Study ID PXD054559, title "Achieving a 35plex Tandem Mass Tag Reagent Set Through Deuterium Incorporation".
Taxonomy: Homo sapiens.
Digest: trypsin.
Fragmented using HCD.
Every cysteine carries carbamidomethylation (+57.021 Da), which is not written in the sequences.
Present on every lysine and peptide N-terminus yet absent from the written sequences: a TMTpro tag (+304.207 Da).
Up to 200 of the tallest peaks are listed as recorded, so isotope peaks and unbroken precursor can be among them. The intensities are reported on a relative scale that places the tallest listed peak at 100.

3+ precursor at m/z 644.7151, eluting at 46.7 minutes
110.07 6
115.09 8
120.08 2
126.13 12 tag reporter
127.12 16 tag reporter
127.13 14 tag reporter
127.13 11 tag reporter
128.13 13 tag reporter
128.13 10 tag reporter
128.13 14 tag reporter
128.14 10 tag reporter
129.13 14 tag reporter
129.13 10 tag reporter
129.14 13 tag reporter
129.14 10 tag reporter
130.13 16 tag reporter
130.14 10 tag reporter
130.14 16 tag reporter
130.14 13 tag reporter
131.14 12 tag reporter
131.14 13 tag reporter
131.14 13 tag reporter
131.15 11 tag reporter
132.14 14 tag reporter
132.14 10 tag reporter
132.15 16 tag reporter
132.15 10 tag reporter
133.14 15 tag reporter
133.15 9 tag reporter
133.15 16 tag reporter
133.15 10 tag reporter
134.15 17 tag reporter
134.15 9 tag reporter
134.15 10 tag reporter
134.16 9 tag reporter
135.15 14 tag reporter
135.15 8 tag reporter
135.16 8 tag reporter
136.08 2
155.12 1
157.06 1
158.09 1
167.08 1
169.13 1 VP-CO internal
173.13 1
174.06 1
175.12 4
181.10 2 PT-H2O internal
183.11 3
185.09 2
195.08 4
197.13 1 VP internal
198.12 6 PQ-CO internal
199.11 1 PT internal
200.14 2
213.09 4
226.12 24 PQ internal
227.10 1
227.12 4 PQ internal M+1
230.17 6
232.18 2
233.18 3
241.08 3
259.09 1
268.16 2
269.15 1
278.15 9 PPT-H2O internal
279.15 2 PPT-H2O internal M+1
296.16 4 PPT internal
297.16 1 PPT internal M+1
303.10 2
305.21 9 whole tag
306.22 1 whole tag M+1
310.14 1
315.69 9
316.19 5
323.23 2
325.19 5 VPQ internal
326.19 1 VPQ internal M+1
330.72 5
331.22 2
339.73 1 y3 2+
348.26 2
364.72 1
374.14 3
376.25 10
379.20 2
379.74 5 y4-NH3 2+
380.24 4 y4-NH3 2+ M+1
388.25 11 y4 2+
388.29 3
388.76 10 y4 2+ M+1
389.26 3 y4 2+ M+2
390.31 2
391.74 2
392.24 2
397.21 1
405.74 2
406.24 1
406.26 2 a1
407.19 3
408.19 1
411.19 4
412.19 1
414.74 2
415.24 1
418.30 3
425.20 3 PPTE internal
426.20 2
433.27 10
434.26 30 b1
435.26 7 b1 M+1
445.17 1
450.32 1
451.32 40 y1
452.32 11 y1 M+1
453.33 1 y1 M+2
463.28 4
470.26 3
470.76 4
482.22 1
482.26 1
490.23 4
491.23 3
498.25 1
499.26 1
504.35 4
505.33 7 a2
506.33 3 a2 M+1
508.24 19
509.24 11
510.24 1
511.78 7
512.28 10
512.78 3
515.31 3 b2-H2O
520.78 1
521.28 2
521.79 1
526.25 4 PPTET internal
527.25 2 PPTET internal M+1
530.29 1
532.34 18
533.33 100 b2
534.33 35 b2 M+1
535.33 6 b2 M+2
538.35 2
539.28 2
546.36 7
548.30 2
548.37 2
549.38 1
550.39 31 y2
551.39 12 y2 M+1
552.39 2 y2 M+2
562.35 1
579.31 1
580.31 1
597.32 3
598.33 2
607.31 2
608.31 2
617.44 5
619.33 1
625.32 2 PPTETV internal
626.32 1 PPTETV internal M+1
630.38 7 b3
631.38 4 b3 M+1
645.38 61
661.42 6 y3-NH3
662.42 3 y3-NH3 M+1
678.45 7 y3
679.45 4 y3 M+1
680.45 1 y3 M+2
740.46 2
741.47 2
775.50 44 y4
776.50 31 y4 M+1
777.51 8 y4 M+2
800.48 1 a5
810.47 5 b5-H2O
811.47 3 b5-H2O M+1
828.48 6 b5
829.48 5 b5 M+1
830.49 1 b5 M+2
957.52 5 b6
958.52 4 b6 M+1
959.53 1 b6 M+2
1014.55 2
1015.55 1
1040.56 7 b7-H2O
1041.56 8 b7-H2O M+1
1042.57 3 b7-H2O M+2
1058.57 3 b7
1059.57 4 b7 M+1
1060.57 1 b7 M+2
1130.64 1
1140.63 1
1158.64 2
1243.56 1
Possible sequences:
1. EVPPTETVPQVK | near certain
Monoisotopic mass: 1931.1225 Da
Precursor mass error: +0.5 ppm
Matched intensity: 74%
Backbone bonds with an ion: 10 of 11
Source protein: REST corepressor 1 (RCOR1, Q9UKL0)
Position in protein: 286-297
Precursor neutral mass: 1931.123 Da
Order not fixed by the main ion series: P4-T5